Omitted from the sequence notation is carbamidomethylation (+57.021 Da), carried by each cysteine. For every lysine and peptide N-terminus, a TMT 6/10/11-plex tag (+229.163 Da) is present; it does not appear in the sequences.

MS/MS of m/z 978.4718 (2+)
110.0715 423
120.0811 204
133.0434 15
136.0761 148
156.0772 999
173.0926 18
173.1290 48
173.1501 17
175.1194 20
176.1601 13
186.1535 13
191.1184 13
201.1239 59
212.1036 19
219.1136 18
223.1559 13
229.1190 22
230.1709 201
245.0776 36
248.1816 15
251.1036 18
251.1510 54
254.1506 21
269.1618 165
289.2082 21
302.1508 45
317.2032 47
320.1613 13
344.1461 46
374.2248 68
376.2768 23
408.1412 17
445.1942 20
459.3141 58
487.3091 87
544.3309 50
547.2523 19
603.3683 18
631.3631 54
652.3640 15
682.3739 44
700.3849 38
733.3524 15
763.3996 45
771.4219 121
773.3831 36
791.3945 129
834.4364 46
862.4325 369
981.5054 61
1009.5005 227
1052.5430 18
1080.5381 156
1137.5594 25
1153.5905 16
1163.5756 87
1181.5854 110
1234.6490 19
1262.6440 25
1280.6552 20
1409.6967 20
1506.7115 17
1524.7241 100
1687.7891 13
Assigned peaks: 156.0772 is y_1 +H, 269.1618 is y_2 +L, 547.2523 is y_4 +DY, 317.2032 is b_1 +S, 374.2248 is b_2 +G, 487.3091 is b_3 +I, 544.3309 is b_4 +G, 631.3631 is b_5 +S, 791.3945 is b_6 +C, 862.4325 is b_7 +A, 1009.5005 is b_8 +F, 1080.5381 is b_9 +A, 1181.5854 is b_10 +T, 1280.6552 is b_11 +V, 1409.6967 is b_12 +E, 1524.7241 is b_13 +D, 1687.7891 is b_14 +Y, 251.1510 is y_2-H2O, 773.3831 is b_6-H2O, 1163.5756 is b_10-H2O, 1262.6440 is b_11-H2O, 1506.7115 is b_13-H2O, 289.2082 is a_1, 459.3141 is a_3, 603.3683 is a_5, 763.3996 is a_6, 834.4364 is a_7, 981.5054 is a_8, 1052.5430 is a_9, 1153.5905 is a_10, 173.0926 is internal AT, 173.1290 is internal TV-CO, 191.1184 is internal AF-CO, 201.1239 is internal TV, 219.1136 is internal AF, 229.1190 is internal VE, 245.0776 is internal ED, 302.1508 is internal FAT-H2O, 320.1613 is internal FAT, 344.1461 is internal VED, 408.1412 is internal EDY, 445.1942 is internal TVED, 110.0715 is imm. H, 120.0811 is imm. F, 133.0434 is imm. C(cam), 136.0761 is imm. Y, 230.1709 is intact tag
Potential peptides:
1. SGIGSCAFATVEDYLH (0.99)
Mods: only the fixed ones; Molecular formula: C83[13C]4H131N20[15N]O28S; Error: -0.4 ppm; Backbone bonds with an ion: 15 of 15; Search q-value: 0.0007; From protein: Ran-binding protein 9 (RANBP9, Q96S59); Location: 714-729; Observed mass: 1954.929 Da; Residues whose order the peaks leave open: none

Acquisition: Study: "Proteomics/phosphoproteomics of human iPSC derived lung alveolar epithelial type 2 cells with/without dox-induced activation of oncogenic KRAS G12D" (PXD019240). The biological material was derived from Homo sapiens. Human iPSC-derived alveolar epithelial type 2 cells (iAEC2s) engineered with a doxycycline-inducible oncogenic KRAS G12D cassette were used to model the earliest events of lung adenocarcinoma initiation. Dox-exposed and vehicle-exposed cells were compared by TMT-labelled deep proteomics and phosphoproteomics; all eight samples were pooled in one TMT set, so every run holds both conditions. Sample conditions: strain: iPSC line with NKX2-1 GFP and SFTPC tdTomato reporters; material: iPSC-derived alveolar epithelial type 2 cells; genotype: doxycycline-inducible KRAS G12D in AAVS1; extract: whole proteome; tmt mix: doxycycline vs vehicle. Enzymatic digestion was performed using trypsin. The measurements were made on Q Exactive HF-X. Peaks come from MaxQuant's processed lists, in which most multiply charged fragments are given as 1+.